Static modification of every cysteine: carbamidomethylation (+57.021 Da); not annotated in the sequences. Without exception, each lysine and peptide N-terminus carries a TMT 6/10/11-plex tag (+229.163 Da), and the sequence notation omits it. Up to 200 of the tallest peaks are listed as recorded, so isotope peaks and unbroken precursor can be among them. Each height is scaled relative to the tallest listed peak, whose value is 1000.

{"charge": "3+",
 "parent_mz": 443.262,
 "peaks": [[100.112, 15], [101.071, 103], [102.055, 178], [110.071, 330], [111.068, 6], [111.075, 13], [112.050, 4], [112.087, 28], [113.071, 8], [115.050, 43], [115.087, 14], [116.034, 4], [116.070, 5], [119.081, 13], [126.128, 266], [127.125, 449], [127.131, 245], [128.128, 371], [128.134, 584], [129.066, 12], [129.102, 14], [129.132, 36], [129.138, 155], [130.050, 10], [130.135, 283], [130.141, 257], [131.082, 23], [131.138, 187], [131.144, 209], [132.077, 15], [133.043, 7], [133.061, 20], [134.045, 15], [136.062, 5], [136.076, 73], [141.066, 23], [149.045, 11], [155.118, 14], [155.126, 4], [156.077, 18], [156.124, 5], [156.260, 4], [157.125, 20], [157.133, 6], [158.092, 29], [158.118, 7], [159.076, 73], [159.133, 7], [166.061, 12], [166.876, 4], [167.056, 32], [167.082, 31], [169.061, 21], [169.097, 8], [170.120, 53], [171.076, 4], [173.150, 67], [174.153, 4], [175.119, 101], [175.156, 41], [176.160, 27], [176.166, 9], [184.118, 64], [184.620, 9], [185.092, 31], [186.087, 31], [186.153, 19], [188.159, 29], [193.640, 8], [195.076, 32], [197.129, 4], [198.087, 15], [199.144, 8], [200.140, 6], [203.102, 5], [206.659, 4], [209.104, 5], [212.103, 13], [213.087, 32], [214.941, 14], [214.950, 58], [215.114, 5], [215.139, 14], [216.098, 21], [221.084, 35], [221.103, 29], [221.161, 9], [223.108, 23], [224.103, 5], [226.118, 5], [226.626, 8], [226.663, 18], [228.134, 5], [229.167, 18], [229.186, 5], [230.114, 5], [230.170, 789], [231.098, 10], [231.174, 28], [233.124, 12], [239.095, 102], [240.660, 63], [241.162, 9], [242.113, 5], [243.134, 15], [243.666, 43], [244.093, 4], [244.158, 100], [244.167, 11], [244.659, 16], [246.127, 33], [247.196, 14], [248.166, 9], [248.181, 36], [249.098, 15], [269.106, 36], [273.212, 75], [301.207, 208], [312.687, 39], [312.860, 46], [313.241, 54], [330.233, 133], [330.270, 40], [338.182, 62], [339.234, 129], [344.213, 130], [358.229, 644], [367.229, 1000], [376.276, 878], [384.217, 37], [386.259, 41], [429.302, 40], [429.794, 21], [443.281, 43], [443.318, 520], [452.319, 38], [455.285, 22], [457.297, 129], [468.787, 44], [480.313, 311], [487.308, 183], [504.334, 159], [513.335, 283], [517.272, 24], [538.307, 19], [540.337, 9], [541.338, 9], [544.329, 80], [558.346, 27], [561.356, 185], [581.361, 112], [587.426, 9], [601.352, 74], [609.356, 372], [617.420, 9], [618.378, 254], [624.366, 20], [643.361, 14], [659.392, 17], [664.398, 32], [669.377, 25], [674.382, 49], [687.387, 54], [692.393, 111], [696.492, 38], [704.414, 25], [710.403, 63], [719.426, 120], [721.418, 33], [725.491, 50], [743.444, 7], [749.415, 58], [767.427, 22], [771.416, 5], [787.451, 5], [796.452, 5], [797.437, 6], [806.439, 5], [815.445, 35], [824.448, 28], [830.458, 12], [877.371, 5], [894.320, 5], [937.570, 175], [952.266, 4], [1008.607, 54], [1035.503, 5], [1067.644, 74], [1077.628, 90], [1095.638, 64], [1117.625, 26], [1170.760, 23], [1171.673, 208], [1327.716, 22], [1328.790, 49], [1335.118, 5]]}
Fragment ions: 376.276 is y1 +K | 504.334 is y2 +Q | 561.356 is y3 +G | 618.378 is y4 +G | 719.426 is y5 +T | 367.229 is b1 +H | 184.118 is b1 2+ | 480.313 is b2 +L | 240.660 is b2 2+ | 609.356 is b3 +E | 710.403 is b4 +T | 767.427 is b5 +G | 384.217 is b5 2+ | 824.448 is b6 +G | 487.308 is y2-NH3 | 244.158 is y2-NH3 2+ | 544.329 is y3-NH3 | 601.352 is y4-NH3 | 830.458 is y6-H2O | 692.393 is b4-H2O | 749.415 is b5-H2O | 806.439 is b6-H2O | 339.234 is a1 | 452.319 is a2 | 581.361 is a3 | 796.452 is a6 | 115.050 is int GG | 131.082 is int TG-CO | 141.066 is int TG-H2O | 158.092 is int GQ-CO | 159.076 is int TG | 186.087 is int GQ | 198.087 is int TGG-H2O | 203.102 is int ET-CO | 213.087 is int ET-H2O | 215.139 is int LE-CO | 216.098 is int TGG | 231.098 is int ET | 243.134 is int LE | 101.071 is Q immonium | 102.055 is E immonium | 110.071 is H immonium | 230.170 is intact tag | 126.128 is reporter | 127.125 is reporter | 127.131 is reporter | 128.128 is reporter | 128.134 is reporter | 129.132 is reporter | 129.138 is reporter | 130.135 is reporter | 130.141 is reporter | 131.138 is reporter | 131.144 is reporter | 111.075 is H immonium isotope | 184.620 is b1 2+ isotope | 231.174 is intact tag isotope | 241.162 is b2 2+ isotope | 244.659 is y2-NH3 2+ isotope
Top hit: HLETGGQK
Confidence: very strong, 99%
Close rivals: none found
Modifications: only the fixed ones | Calculated mass: 1326.7661 Da | Backbone bonds with an ion: 7 of 7 | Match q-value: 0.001 | Species: Homo sapiens | Precursor neutral mass: 1326.764 Da | Order taken from the database: none

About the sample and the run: Taxon: Homo sapiens. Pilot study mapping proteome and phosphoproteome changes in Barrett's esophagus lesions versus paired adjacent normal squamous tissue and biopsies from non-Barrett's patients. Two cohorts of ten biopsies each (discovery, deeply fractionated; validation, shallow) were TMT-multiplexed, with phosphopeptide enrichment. Sample conditions: material: esophageal biopsy; multiplexed: Barrett's esophagus, paired adjacent normal and non-Barrett's control biopsies. The digest was prepared with trypsin. Instrument | Q Exactive HF-X. Fragments with a clear isotope pattern were recalculated as singly charged ions.